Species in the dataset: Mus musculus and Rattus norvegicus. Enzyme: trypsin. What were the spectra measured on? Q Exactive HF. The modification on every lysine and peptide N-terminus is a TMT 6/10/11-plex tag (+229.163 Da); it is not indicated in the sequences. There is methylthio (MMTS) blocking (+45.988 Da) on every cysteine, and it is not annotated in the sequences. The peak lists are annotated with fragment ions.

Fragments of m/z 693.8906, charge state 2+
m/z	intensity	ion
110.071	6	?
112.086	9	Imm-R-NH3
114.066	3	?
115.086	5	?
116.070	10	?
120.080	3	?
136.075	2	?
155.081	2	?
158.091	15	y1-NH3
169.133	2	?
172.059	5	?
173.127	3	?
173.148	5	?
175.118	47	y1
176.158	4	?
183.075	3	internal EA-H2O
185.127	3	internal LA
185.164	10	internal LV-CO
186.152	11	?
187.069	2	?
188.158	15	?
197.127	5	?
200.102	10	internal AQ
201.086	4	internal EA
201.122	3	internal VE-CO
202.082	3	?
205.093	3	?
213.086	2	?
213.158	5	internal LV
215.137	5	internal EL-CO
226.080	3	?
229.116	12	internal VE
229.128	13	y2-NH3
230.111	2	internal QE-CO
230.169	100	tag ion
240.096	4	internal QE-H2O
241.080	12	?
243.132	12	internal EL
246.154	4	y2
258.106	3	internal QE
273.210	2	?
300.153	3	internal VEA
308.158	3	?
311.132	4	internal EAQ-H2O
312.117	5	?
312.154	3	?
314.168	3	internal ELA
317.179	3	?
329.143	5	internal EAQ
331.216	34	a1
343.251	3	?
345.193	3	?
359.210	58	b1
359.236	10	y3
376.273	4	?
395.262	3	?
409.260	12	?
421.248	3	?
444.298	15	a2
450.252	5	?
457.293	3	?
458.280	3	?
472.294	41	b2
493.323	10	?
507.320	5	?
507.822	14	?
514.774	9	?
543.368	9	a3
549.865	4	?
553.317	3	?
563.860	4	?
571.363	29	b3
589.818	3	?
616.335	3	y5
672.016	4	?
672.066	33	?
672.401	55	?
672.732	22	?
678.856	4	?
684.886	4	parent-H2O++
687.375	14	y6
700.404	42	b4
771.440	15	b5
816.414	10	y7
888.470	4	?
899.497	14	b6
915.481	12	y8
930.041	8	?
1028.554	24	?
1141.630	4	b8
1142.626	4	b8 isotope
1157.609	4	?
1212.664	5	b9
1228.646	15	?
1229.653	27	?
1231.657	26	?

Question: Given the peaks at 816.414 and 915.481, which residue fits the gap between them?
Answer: That is a gap of 99.067, so it matches valine (V) (residue mass 99.068).

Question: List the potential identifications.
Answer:
1. ELVEAQELAR - 99%